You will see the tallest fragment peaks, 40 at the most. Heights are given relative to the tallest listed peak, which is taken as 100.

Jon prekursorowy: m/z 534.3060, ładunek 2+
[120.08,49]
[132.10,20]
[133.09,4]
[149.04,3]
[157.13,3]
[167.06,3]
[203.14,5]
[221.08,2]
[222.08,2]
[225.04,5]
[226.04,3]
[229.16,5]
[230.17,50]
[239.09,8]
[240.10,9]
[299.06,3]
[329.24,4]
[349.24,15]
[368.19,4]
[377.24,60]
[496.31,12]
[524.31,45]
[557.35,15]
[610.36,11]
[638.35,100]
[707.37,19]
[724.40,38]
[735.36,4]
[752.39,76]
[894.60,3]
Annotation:
132.10 y1
203.14 y2
377.24 b1
524.31 b2
638.35 b3
752.39 b4
735.36 b4-NH3
349.24 a1
496.31 a2
610.36 a3
724.40 a4
120.08 immonium F
230.17 whole tag
Peptide matches: {"(tmt)-FFNNLAL": "98%"}
PTMs: a TMT 6/10/11-plex tag on the N-terminus; Molecular formula: C49[13C]4H79N10[15N]O12; Precursor mass error: -3.7 ppm; Neutral mass: 1066.597 Da; Specificity: one end was not made by the enzyme

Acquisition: Species sampled: Danio rerio. Conditions of this sample: material: liver; time: 21 days exposure. enzyme=trypsin. MS used: Q Exactive.